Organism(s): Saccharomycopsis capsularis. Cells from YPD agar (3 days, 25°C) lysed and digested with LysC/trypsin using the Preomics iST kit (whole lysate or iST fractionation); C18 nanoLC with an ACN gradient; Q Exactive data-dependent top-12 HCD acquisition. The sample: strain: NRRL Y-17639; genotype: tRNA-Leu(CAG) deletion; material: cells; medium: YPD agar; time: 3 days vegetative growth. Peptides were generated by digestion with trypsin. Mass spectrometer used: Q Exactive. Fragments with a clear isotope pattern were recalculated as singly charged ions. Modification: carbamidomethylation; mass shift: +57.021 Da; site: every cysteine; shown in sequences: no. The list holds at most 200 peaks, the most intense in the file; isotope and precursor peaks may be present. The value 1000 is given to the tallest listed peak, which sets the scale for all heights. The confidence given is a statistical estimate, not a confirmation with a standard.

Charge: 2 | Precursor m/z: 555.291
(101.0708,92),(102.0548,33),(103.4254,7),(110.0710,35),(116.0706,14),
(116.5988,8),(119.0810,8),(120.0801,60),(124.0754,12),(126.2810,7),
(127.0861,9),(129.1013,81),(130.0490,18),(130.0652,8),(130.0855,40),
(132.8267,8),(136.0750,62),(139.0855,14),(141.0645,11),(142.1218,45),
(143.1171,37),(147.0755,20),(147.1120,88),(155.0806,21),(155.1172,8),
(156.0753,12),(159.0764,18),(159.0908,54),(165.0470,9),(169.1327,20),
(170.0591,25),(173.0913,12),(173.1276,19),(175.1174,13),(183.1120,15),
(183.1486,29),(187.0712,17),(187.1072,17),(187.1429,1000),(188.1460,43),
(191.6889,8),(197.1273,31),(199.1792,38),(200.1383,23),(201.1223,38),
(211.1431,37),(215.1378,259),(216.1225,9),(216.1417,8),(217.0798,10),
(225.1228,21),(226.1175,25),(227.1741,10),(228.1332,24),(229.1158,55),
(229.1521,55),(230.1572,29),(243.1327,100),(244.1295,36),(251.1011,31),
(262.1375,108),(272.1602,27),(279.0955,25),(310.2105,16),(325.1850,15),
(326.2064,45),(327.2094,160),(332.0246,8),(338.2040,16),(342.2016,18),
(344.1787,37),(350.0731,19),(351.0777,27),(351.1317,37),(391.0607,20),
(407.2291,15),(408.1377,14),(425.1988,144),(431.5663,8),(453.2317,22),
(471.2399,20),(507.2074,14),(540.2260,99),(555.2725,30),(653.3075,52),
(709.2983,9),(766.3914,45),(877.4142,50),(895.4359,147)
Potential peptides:
#1 TIELIDYDK [firm]
PTMs: none
Elemental formula: C50H80N10O18
Theoretical neutral mass: 1108.5652 Da
Protein match: DNA-directed RNA polymerase subunit beta (DASC09_016880, A0AAV5QJP5)
Position in protein: 749-757
Precursor neutral mass: 1108.567 Da
Stretches of unproven order: T1-I2
Marked peaks:
mz,ion
147.11,y1
262.14,y2
425.20,y3
540.23,y4
653.31,y5
766.39,y6
895.44,y7
215.14,b2
344.18,b3
129.10,y1-H2O
130.09,y1-NH3
244.13,y2-H2O
877.41,y7-H2O
197.13,b2-H2O
187.14,a2
199.18,int LI-CO
201.12,int ID-CO
225.12,int IE-H2O
227.17,int LI
229.12,int ID
243.13,int IE
251.10,int DY-CO
279.10,int DY
342.20,int LID
471.24,int ELID
507.21,int IDYD
102.05,E immonium
136.08,Y immonium
188.15,a2 13C
216.14,b2 13C